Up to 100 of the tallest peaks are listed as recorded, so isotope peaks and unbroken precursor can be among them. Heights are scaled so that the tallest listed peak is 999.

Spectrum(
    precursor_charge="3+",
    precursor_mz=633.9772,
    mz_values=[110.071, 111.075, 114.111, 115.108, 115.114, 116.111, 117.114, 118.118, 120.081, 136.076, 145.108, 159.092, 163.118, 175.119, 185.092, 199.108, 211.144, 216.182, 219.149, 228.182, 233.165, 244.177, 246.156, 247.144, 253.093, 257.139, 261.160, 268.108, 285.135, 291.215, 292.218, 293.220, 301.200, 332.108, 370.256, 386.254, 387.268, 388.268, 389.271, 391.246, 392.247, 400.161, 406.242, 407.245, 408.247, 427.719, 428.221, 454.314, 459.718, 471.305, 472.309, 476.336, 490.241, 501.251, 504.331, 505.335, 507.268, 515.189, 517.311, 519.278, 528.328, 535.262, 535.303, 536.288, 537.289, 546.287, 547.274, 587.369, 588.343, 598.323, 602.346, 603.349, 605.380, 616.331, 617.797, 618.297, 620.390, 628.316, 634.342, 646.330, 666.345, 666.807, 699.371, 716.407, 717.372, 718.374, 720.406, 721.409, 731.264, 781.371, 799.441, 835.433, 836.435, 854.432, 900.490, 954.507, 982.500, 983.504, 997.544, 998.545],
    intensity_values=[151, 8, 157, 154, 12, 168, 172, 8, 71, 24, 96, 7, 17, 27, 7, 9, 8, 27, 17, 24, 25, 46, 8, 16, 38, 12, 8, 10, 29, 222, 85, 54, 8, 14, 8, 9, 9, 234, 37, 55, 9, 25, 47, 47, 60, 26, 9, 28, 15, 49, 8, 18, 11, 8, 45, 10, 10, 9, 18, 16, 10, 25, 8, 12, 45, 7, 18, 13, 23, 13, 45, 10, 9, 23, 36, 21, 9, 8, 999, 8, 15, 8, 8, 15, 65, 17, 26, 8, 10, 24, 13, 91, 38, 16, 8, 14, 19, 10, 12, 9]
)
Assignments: 291.215 y1, 388.268 y2, 535.303 y3, 666.345 y4, 781.371 y5, 459.718 y6 2+, 244.177 b1, 391.246 b2, 504.331 b3, 605.380 b4, 720.406 b5, 835.433 b6, 982.500 b7, 617.797 b9 2+, 370.256 y2-H2O, 471.305 y3-CH4SO, 602.346 y4-CH4SO, 717.372 y5-CH4SO, 854.432 y6-CH4SO, 427.719 y6-CH4SO 2+, 587.369 b4-H2O, 216.182 a1, 476.336 a3, 954.507 a7, 233.165 int FI-CO, 253.093 int HD, 257.139 int FH-CO, 261.160 int FI, 285.135 int FH, 332.108 int TDD, 400.161 int DFH, 515.189 int DDFH, 110.071 imm(H), 120.081 imm(F), 145.108 tag ion, 114.111 reporter, 115.108 reporter, 115.114 reporter, 116.111 reporter, 117.114 reporter, 111.075 imm(H) M+1, 118.118 reporter M+1, 292.218 y1 M+1, 389.271 y2 M+1, 392.247 b2 M+1, 428.221 y6-CH4SO 2+ M+1, 472.309 y3-CH4SO M+1, 505.335 b3 M+1, 603.349 y4-CH4SO M+1, 618.297 b9 2+ M+1, 718.374 y5-CH4SO M+1, 721.409 b5 M+1, 836.435 b6 M+1, 983.504 b7 M+1
Sequence: [iTRAQ4plex]-VFITDDFHDMM[Oxidation]PK[iTRAQ4plex]
Match confidence: fairly confident, 85%
Other possibilities: [iTRAQ4plex]-VFITDDFHDM[Oxidation]MPK[iTRAQ4plex] - doubtful, 10%
The site of the modification is ambiguous.
Elemental formula: C80[13C]6H130N18[15N]2O24S2 | Calculated mass: 1898.9150 Da | Share of listed intensity explained: 59% | Bonds covered: 12 of 12 | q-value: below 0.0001 | Source protein: Endoplasmin (Hsp90b1, P08113) | Organism: Mus musculus | Measured neutral mass: 1898.910 Da

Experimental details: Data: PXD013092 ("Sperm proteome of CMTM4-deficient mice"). Taxonomy: Mus musculus. The sample: material: sperm; itraq mix: Cmtm4 knockout and wild type. Peptides were generated by digestion with trypsin. Data were collected on Q Exactive.